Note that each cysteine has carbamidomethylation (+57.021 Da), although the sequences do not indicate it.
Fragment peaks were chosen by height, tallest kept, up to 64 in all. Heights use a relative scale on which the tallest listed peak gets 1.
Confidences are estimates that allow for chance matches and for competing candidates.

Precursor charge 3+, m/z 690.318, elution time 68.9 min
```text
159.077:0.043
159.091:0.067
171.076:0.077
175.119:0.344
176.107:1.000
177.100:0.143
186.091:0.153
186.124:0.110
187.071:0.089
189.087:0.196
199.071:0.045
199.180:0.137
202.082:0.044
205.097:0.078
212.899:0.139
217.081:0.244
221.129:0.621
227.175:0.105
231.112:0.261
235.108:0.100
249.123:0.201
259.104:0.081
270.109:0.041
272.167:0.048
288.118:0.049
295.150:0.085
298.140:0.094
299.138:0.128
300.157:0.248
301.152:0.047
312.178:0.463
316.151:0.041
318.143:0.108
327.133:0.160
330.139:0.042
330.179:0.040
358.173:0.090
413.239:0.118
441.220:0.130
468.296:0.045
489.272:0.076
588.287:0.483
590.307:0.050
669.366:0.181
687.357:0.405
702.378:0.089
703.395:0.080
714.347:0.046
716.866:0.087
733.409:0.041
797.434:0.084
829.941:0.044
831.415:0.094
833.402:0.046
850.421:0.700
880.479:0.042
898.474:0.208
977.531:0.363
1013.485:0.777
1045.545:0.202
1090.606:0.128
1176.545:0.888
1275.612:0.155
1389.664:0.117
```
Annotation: y1 at 175.12, y2 at 312.18, y3 at 441.22, y4 at 588.29, y5 at 687.36, y6 at 850.42, y7 at 1013.49, y8 at 1176.55, y9 at 1275.61, y10 at 1389.66, b2 at 249.12, y2-NH3 at 295.15, y6-NH3 at 833.40, b2-H2O at 231.11, b3-H2O at 318.14, a2 at 221.13, internal TS-H2O at 171.08, internal TS at 189.09, internal SE-H2O at 199.07, internal SN at 202.08, internal SE at 217.08, internal GSN at 259.10, internal SEA-H2O at 270.11, internal SEA at 288.12, internal YY-CO at 299.14, internal SNV at 301.15, internal YY at 327.13, internal AGSN at 330.14, internal GSNV at 358.17
Peptide call: FTSEAGSNVYYYVFEHR
Estimated probability: 99%
Molecular formula: C96H129N23O29 | Intensity explained: 60% | Backbone bonds with an ion: 11 of 16 | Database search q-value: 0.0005 | Protein's organism: Dreissena polymorpha | Measured neutral mass: 2067.932 Da | Residues whose order the peaks leave open: F1-T2, S3-S7

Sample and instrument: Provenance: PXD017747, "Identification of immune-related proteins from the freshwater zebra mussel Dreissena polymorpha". Sample source (organism): Dreissena polymorpha. Cleavage enzyme: trypsin. Acquired on Q Exactive HF.